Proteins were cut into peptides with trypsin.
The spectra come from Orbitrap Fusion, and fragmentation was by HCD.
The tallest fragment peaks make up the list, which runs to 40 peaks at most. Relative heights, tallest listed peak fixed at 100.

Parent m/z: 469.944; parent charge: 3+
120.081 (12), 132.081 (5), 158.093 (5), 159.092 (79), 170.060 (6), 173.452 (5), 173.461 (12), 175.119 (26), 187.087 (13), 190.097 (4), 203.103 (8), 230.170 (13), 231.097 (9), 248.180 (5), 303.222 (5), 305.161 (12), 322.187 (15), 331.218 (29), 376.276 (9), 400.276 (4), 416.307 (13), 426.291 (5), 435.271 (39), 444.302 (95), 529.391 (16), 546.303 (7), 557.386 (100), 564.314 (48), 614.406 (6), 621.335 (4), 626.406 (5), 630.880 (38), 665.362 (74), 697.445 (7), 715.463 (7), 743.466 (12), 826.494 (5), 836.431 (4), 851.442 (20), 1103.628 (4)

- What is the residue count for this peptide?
  Length: 9 residues.

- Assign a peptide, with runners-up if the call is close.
  1) [TMT6plex]-TLLWTELFR - very high

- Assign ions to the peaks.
  557.39 b3, 444.30 b2, 159.09 imm(W), 665.36 y5, 564.31 y4, 435.27 y3, 331.22 b1, 175.12 y1, 851.44 y6, 529.39 a3, 322.19 y2, 230.17 tag ion, 416.31 a2, 305.16 y2-17, 743.47 b4, 120.08 imm(F), 231.10 internal TE, 203.10 internal TE-28, 546.30 y4-18, 303.22 a1, 158.09 y1-17, 426.29 b2-18

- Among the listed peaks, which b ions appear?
  b1, b2, b3 and b4.